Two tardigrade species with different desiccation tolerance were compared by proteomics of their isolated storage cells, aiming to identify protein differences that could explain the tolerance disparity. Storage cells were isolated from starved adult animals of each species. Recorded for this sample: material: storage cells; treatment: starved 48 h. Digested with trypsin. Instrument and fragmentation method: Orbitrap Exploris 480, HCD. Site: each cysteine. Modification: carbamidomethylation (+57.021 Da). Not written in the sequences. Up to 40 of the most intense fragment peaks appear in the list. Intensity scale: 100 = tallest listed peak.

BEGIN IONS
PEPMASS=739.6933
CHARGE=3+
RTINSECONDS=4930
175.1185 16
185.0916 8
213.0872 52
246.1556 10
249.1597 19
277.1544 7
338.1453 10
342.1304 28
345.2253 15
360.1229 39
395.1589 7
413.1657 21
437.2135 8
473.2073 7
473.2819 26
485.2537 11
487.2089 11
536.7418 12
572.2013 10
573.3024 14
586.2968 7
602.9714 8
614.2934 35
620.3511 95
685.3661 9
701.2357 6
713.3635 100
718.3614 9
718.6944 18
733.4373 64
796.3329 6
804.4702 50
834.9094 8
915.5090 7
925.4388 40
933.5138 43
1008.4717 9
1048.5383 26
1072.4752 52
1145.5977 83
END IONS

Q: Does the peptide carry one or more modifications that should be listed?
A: Yes, it has oxidation on M9.

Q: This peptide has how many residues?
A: Residue count: 19.

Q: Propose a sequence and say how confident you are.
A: YIAHEVPDM(+15.99)PDEAIFQVAR
Confidence: very high, 99%

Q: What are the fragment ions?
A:
ion	m/z
y1	175.1185
internal-PD-CO	185.0916
internal-PD	213.0872
y2	246.1556
a2	249.1597
b2	277.1544
internal-AHE	338.1453
internal-PDE	342.1304
y3	345.2253
internal-PDM(+15.99)	360.1229
internal-PDEA	413.1657
internal-AHEV	437.2135
y4	473.2819
b4	485.2537
b9++	536.7418
internal-PDM(+15.99)PD	572.2013
y10++	573.3024
a5	586.2968
b5	614.2934
y5	620.3511
a6	685.3661
b6	713.3635
parent-CH4SO+++	718.3614
parent-CH4SO+++ iso1	718.6944
y6	733.4373
y7	804.4702
y8-H2O	915.5090
b8	925.4388
y8	933.5138
b9-CH4SO	1008.4717
y9	1048.5383
b9	1072.4752
y10	1145.5977